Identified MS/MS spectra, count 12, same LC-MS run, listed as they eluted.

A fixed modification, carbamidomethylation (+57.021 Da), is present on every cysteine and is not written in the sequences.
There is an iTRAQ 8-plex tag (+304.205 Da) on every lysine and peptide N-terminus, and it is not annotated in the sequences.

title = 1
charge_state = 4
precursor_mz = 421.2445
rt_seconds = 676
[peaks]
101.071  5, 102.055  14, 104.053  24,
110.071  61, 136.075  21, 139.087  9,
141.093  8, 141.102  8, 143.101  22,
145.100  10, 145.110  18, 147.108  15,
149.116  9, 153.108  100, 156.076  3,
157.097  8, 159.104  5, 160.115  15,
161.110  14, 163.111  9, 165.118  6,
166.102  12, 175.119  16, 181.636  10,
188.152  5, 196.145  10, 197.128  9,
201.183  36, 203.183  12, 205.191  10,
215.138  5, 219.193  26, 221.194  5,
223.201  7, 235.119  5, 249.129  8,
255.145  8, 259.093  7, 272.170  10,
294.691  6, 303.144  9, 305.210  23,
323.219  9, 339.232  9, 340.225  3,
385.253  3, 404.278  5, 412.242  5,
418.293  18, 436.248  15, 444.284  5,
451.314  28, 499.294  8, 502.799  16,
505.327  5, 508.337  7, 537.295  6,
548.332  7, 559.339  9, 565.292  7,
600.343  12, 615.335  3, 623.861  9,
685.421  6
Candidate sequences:
- MEIYRPHK [near certain]
Marked peaks: 451.314 = y1; 294.691 = y2 2+; 685.421 = y3; 502.799 = y5 2+; 559.339 = y6 2+; 623.861 = y7 2+; 436.248 = b1; 565.292 = b2; 537.295 = a2; 102.055 = imm E; 104.053 = imm M; 110.071 = imm H; 136.075 = imm Y; 305.210 = tag ion

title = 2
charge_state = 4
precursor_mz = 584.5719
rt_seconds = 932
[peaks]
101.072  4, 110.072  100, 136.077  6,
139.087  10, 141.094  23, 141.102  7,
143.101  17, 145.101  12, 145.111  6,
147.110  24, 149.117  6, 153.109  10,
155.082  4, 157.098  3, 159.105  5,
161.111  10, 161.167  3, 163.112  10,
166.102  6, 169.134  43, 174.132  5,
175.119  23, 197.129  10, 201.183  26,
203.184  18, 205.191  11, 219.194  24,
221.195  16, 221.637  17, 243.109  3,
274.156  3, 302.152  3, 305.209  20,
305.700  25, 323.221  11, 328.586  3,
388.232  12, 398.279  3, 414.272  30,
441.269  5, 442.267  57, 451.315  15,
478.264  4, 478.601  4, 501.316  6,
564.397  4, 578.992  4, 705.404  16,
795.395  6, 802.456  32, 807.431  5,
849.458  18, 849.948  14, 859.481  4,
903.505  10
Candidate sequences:
- HPVSCKDTPGFIVNR [near certain]
Marked peaks: 175.119 = y1; 388.232 = y3; 501.316 = y4; 705.404 = y6; 802.456 = y7; 903.505 = y8; 849.458 = y12 2+; 442.267 = b1; 221.637 = b1 2+; 478.264 = b7 3+; 807.431 = b9-NH3 2+; 414.272 = a1; 155.082 = internal PG; 169.134 = internal PV-CO; 197.129 = internal PV; 302.152 = internal PGF; 795.395 = internal SCKD; 110.072 = imm H; 478.601 = b7 3+ iso1

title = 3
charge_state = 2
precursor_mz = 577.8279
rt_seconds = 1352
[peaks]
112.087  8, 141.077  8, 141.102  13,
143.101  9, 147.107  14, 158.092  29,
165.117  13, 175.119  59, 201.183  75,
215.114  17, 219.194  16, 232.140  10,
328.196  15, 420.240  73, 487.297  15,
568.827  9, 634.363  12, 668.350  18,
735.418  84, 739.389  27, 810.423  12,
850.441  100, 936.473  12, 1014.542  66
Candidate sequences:
- DTFAALGR [near certain]
Marked peaks: 175.119 = y1; 232.140 = y2; 487.297 = y5; 634.363 = y6; 735.418 = y7; 420.240 = b1; 668.350 = b3; 739.389 = b4; 810.423 = b5; 158.092 = y1-NH3; 215.114 = y2-NH3; 328.196 = y3-NH3; 568.827 = parent-H2O 2+; 112.087 = imm R-NH3

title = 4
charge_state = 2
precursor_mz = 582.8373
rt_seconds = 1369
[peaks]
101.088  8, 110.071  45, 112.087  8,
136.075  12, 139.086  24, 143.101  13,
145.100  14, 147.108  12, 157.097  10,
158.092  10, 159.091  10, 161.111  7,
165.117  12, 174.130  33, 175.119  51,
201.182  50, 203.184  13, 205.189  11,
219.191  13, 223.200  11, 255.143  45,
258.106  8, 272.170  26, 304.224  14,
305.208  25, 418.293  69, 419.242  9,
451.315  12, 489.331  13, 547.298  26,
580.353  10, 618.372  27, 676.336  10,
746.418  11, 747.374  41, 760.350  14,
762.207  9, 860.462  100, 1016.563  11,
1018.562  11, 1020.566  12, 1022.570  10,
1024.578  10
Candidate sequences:
- LAEQFPR [near certain]
Marked peaks: 175.119 = y1; 272.170 = y2; 419.242 = y3; 547.298 = y4; 676.336 = y5; 747.374 = y6; 418.293 = b1; 489.331 = b2; 618.372 = b3; 746.418 = b4; 158.092 = y1-NH3; 255.143 = y2-NH3; 112.087 = imm R-NH3

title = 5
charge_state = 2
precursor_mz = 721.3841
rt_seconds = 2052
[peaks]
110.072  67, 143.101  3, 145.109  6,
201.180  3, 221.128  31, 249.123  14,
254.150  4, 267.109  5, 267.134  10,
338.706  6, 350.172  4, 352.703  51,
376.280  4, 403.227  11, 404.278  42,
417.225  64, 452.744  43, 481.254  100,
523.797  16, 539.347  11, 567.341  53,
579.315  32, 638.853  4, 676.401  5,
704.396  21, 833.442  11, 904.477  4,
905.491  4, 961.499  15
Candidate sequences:
- VYHEAGLTFT [near certain]
Marked peaks: 267.134 = y2; 404.278 = b1; 567.341 = b2; 704.396 = b3; 833.442 = b4; 904.477 = b5; 452.744 = b5 2+; 961.499 = b6; 481.254 = b6 2+; 249.123 = y2-H2O; 350.172 = y3-H2O; 579.315 = b8-H2O 2+; 376.280 = a1; 539.347 = a2; 676.401 = a3; 267.109 = internal HE; 110.072 = imm H

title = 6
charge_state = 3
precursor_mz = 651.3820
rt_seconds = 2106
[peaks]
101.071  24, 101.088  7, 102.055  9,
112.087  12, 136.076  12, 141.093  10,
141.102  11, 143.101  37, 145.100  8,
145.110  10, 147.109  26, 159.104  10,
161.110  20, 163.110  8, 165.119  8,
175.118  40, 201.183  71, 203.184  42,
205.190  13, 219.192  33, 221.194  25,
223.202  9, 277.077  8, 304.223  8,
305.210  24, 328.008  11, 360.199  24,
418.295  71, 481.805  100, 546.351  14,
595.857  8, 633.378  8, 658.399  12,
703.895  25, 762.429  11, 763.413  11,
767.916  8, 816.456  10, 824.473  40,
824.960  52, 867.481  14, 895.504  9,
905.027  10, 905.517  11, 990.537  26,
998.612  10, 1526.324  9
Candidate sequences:
- LQSEIDAVKGQR [near certain]
Marked peaks: 175.118 = y1; 360.199 = y3; 481.805 = y6 2+; 595.857 = y8 2+; 703.895 = y10 2+; 767.916 = y11 2+; 418.295 = b1; 546.351 = b2; 633.378 = b3; 762.429 = b4; 990.537 = b6; 101.071 = imm Q; 102.055 = imm E; 112.087 = imm R-NH3; 305.210 = tag ion

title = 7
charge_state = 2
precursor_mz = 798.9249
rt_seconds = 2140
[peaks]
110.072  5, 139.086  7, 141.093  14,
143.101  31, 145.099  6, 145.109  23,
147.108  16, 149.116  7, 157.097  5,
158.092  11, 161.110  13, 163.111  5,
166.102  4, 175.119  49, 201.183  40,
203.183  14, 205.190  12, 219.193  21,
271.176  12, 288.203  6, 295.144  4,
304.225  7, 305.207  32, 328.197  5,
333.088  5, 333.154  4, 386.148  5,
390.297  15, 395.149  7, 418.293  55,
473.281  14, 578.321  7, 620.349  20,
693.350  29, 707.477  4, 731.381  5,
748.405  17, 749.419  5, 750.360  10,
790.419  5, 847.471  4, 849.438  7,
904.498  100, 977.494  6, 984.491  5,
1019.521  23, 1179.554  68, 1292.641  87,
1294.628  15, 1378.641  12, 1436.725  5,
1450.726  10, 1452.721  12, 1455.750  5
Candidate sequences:
- ICDGVQFGAGIR [near certain]
Marked peaks: 175.119 = y1; 288.203 = y2; 473.281 = y5; 620.349 = y6; 748.405 = y7; 847.471 = y8; 904.498 = y9; 1019.521 = y10; 1179.554 = y11; 418.293 = b1; 578.321 = b2; 693.350 = b3; 750.360 = b4; 849.438 = b5; 977.494 = b6; 158.092 = y1-NH3; 271.176 = y2-NH3; 328.197 = y3-NH3; 731.381 = y7-NH3; 390.297 = a1; 790.419 = parent-NH3 2+; 157.097 = internal GV; 333.154 = internal QFG

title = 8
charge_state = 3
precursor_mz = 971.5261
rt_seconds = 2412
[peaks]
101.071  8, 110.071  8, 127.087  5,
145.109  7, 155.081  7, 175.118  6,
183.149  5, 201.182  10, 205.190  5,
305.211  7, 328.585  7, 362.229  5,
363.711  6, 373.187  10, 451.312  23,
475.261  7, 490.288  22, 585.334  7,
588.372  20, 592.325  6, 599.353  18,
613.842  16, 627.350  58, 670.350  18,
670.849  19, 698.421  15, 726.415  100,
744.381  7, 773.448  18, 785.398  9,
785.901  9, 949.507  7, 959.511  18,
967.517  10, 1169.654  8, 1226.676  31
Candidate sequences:
- GQHVPGSPFQFTVGPLGEGGAHK [near certain]
Marked peaks: 451.312 = y1; 588.372 = y2; 773.448 = y5; 959.511 = y7; 1169.654 = y9; 585.334 = y9 2+; 1226.676 = y10; 613.842 = y10 2+; 362.229 = b1; 490.288 = b2; 627.350 = b3; 726.415 = b4; 363.711 = b4 2+; 967.517 = b7; 670.350 = b10 2+; 698.421 = y4-H2O; 949.507 = b7-H2O; 475.261 = b7-H2O 2+; 785.398 = b12-H2O 2+; 785.901 = b12-NH3 2+; 599.353 = a3; 127.087 = internal PG-CO; 155.081 = internal PG; 373.187 = internal PFQ; 101.071 = imm Q; 110.071 = imm H; 305.211 = tag ion; 670.849 = b10 2+ iso1

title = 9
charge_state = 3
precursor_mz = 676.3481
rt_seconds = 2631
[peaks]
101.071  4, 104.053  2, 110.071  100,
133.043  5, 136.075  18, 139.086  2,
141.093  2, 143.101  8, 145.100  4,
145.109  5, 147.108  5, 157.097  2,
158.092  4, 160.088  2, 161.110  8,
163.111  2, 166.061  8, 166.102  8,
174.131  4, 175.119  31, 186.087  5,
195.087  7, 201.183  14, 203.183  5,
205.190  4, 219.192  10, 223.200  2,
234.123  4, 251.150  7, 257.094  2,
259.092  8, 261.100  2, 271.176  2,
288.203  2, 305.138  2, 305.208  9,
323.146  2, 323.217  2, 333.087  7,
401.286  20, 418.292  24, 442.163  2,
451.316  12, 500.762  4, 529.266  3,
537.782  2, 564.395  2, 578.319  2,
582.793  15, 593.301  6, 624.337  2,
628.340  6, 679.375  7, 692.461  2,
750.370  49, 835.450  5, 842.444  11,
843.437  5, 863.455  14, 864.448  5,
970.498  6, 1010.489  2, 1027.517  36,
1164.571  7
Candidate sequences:
- ICGDIHGQYYDLLR [near certain]
Marked peaks: 175.119 = y1; 288.203 = y2; 401.286 = y3; 679.375 = y5; 842.444 = y6; 970.498 = y7; 1027.517 = y8; 1164.571 = y9; 582.793 = y9 2+; 418.292 = b1; 578.319 = b2; 750.370 = b4; 863.455 = b5; 500.762 = b6 2+; 529.266 = b7 2+; 593.301 = b8 2+; 158.092 = y1-NH3; 271.176 = y2-NH3; 1010.489 = y8-NH3; 186.087 = internal GQ; 195.087 = internal HG; 251.150 = internal IH; 323.146 = internal HGQ; 333.087 = internal CGD; 442.163 = internal YYD; 101.071 = imm Q; 110.071 = imm H; 133.043 = imm C(cam); 136.075 = imm Y

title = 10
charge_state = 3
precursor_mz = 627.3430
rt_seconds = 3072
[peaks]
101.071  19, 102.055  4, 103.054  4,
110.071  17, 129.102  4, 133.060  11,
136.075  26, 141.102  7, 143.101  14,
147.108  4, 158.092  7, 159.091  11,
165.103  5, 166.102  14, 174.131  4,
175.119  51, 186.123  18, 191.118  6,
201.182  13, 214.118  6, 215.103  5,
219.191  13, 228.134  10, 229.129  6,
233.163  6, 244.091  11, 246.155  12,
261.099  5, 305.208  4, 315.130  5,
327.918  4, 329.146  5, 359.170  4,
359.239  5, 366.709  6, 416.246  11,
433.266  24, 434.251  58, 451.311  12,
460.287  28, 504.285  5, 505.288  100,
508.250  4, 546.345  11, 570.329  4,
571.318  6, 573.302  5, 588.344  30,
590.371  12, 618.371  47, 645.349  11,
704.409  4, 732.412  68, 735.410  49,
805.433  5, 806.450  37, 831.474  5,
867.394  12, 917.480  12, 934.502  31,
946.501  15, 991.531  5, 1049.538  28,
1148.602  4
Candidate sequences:
- EAINVDQAFQTIAR [near certain]
Marked peaks: 175.119 = y1; 246.155 = y2; 359.239 = y3; 460.287 = y4; 588.344 = y5; 735.410 = y6; 806.450 = y7; 934.502 = y8; 1049.538 = y9; 1148.602 = y10; 434.251 = b1; 505.288 = b2; 618.371 = b3; 732.412 = b4; 831.474 = b5; 946.501 = b6; 158.092 = y1-NH3; 229.129 = y2-NH3; 570.329 = y5-H2O; 571.318 = y5-NH3; 917.480 = y8-NH3; 590.371 = a3; 186.123 = internal NV-CO; 214.118 = internal NV; 215.103 = internal VD; 228.134 = internal IN; 244.091 = internal DQ; 315.130 = internal DQA; 329.146 = internal NVD; 101.071 = imm Q; 102.055 = imm E

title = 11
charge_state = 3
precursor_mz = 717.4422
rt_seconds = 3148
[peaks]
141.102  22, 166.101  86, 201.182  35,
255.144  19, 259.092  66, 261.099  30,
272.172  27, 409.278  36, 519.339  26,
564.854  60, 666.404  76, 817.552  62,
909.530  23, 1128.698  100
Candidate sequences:
- TLFVSGLPVDIKPR [very likely]
Marked peaks: 272.172 = y2; 817.552 = y4; 409.278 = y4 2+; 1128.698 = y7; 564.854 = y7 2+; 519.339 = b2; 666.404 = b3; 909.530 = b6; 255.144 = y2-NH3

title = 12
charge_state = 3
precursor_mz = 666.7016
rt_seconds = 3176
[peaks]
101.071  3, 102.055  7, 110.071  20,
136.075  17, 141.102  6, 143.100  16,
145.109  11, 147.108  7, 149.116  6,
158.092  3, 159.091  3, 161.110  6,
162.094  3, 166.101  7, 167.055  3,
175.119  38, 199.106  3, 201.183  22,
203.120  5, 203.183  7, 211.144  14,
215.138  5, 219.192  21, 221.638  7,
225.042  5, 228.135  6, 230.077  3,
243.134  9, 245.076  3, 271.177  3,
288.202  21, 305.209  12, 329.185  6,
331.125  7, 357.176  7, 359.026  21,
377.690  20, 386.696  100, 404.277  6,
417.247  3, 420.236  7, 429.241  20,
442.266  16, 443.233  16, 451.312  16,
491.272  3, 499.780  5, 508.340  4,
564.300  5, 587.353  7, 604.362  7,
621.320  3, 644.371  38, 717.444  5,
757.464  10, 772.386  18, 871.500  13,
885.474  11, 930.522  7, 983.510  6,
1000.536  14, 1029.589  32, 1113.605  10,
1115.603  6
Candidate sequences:
- HTNDILENLGGLEIR [near certain]
Marked peaks: 175.119 = y1; 288.202 = y2; 417.247 = y3; 587.353 = y5; 644.371 = y6; 757.464 = y7; 871.500 = y8; 1000.536 = y9; 1113.605 = y10; 442.266 = b1; 221.638 = b1 2+; 329.185 = b3 2+; 772.386 = b4; 386.696 = b4 2+; 885.474 = b5; 443.233 = b5 2+; 499.780 = b6 2+; 564.300 = b7 2+; 621.320 = b8 2+; 158.092 = y1-NH3; 271.177 = y2-NH3; 983.510 = y9-NH3; 377.690 = b4-H2O 2+; 491.272 = b6-NH3 2+; 215.138 = internal LE-CO; 228.135 = internal NL; 230.077 = internal ND; 243.134 = internal LE; 331.125 = internal TND; 357.176 = internal LEN; 102.055 = imm E; 110.071 = imm H; 305.209 = tag ion

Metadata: Proteins were digested with trypsin. The instrument used was Q Exactive.